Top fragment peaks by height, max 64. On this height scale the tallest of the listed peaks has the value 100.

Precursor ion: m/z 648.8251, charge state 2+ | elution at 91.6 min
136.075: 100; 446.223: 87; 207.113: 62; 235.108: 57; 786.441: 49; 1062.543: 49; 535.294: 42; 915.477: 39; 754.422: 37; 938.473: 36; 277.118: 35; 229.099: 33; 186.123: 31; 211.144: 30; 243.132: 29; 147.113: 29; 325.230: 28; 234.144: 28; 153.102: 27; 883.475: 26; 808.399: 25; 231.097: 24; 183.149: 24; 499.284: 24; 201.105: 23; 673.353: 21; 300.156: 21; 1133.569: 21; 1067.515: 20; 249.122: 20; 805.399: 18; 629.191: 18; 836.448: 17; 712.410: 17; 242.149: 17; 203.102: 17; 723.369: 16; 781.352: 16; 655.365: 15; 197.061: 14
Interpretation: YAFELNLPDSK
Probability correct: 0.99
Modified residues: none | Calculated mass: 1295.6398 Da | Mass error: -3.2 ppm | Cleavages seen: 8 of 10 | Observed mass: 1295.636 Da | Peptide ends: one end was not made by the enzyme
Fragment ions:
147.113 y1+
234.144 y2+
446.223 y4+
673.353 y6+
786.441 y7+
915.477 y8+
1062.543 y9+
1133.569 y10+
235.108 b2+
207.113 a2+
183.149 internal-LP-CO
211.144 internal-LP
243.132 internal-EL
249.122 internal-FE-CO
277.118 internal-FE
136.075 Imm-Y

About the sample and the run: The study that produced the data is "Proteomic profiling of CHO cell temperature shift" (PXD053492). Sample source (organism): Cricetulus griseus. Experimental condition: strain: CHO-K1 (monoclonal antibody producing); material: cells; medium: SFM-II; treatment: 37 °C (no shift). The digestion used trypsin. Note that the data were acquired on Orbitrap Eclipse with HCD fragmentation.